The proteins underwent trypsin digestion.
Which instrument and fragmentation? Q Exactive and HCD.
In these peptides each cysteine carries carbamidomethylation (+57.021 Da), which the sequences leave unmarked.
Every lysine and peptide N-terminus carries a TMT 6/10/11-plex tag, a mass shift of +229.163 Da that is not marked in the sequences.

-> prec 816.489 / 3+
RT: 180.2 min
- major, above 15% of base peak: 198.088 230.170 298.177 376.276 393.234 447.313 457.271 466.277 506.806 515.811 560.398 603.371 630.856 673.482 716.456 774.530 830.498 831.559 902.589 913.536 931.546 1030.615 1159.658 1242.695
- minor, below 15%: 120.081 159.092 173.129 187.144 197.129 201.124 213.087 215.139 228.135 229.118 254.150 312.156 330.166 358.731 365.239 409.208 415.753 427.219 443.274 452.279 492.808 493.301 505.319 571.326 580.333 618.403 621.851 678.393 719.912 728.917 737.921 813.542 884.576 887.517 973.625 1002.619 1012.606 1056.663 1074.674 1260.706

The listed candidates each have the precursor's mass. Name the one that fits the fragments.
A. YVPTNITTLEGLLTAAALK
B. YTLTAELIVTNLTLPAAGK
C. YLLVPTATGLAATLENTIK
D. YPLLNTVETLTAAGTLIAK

YPLLNTVETLTAAGTLIAK, option D. Compare the matched b and y ions: 3 for A, 2 for B, 2 for C and 17 for D.

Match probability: 0.99
Peak annotations:
173.13,int. TV-CO
187.14,int. TL-CO
197.13,int. TL-H2O
201.12,int. TV
215.14,int. TL
228.14,int. LN
229.12,int. VE
230.17,whole tag
312.16,int. TVE-H2O
330.17,int. TVE
365.24,a1
376.28,y1
393.23,b1
447.31,y2
560.40,y3
603.37,b3
673.48,y4
716.46,b4
774.53,y5
813.54,y6-H2O
830.50,b5
831.56,y6
884.58,y7-H2O
902.59,y7
913.54,b6-H2O
931.55,b6
973.63,y8
1002.62,a7
1012.61,b7-H2O
1030.62,b7
1056.66,y9-H2O
1074.67,y9
1159.66,b8
1242.70,b9-H2O
1260.71,b9